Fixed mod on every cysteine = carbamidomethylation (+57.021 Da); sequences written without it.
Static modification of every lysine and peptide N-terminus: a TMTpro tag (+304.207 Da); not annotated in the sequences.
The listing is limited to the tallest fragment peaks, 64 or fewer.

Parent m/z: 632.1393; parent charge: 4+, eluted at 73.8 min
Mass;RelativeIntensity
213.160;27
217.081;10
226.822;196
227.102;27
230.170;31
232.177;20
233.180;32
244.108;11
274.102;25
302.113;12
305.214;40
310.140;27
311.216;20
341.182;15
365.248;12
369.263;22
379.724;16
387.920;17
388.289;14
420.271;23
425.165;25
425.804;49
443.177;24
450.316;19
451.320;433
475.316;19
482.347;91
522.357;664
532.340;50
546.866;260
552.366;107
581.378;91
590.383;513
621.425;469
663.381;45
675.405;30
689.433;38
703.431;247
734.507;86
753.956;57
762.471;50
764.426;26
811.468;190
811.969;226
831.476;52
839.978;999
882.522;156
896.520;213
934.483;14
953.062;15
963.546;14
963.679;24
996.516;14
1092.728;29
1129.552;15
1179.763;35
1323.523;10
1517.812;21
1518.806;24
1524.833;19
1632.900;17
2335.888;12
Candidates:
1. KLIESPETDGLIVAK 0.99
Mods: only the fixed ones
Intensity explained: 80%
Backbone bonds with an ion: 13 of 14
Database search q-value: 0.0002
Taxon: Bdellovibrio bacteriovorus
Ions assigned:
839.98,b10(2+)
522.36,y2
590.38,b5(2+)
621.43,y3
451.32,y1
546.87,b4(2+)
703.43,b7(2+)
811.97,b9(2+)+i
896.52,b11(2+)
811.47,b9(2+)
482.35,b3(2+)
581.38,b5-H2O(2+)
734.51,y4
753.96,b8(2+)
425.80,b2(2+)
305.21,cleaved tag
1179.76,b5
1092.73,b4
213.16,int. IV
227.10,int. PE
274.10,int. TDG
963.68,b3
443.18,int. ESPE
369.26,b1(2+)
311.22,y3(2+)
953.06,b12(2+)
217.08,int. ES

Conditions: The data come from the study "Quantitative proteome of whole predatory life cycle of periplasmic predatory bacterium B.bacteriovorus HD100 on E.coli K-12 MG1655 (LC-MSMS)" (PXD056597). Material from Bdellovibrio bacteriovorus HD100 was analysed. Sample details: strain: HD100 and K-12 MG1655; material: cell pellet; genotype: wild type; medium: Ca/HEPES buffer. Protein digestion was performed with trypsin. These spectra were measured on Orbitrap Fusion Lumos.